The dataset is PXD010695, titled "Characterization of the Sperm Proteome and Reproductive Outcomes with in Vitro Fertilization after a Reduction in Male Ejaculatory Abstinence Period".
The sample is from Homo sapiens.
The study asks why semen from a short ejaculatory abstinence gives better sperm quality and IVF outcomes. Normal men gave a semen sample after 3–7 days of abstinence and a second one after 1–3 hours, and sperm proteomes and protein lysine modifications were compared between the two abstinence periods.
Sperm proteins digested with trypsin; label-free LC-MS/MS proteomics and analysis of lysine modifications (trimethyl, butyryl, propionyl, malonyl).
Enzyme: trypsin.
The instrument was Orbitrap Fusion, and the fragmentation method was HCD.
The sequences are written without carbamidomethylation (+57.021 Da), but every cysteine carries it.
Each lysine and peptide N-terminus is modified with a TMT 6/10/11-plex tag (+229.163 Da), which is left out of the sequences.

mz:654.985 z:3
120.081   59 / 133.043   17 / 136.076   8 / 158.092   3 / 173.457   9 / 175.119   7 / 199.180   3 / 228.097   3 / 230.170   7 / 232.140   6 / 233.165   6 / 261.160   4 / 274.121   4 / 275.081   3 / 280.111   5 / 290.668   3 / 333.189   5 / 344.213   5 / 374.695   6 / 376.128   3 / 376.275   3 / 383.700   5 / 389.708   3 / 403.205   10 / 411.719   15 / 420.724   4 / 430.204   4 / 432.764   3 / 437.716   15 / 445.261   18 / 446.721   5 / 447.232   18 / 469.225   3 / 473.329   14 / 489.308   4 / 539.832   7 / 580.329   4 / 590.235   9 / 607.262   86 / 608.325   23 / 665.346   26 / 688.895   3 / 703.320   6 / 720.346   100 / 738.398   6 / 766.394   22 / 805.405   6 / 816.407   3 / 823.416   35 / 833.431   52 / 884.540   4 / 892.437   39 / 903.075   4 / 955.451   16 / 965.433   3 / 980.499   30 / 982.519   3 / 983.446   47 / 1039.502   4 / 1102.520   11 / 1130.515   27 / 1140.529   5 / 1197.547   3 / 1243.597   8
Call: NTYGTGCFLLCNTGR
Estimated confidence: very strong, 99%
Share of listed intensity explained: 80% | Bond coverage: 14 of 14 | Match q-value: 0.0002 | Protein match: Glycerol kinase 2 (GK2, Q14410) | Protein positions: 277-291 | Organism: Homo sapiens | Order taken from the database: none
What each peak is:
imm. F: 120.081
imm. C(cam): 133.043
imm. Y: 136.076
y1-NH3+: 158.092
y1+: 175.119
tag ion: 230.170
y2+: 232.140
internal-FL-CO: 233.165
internal-FL: 261.160
internal-LC: 274.121
internal-CN: 275.081
y3+: 333.189
b1+: 344.213
internal-CNT: 376.128
y4-NH3+: 430.204
b2+: 445.261
y4+: 447.232
a3+: 580.329
y5-NH3+: 590.235
y5+: 607.262
b3+: 608.325
b4+: 665.346
y6-NH3+: 703.320
y6+: 720.346
a5+: 738.398
b5+: 766.394
b6-H2O+: 805.405
y7-NH3+: 816.407
b6+: 823.416
y7+: 833.431
a7+: 955.451
b7-H2O+: 965.433
y8+: 980.499
b7+: 983.446
a8+: 1102.520
b8+: 1130.515
y9+: 1140.529
y10+: 1197.547
b9+: 1243.597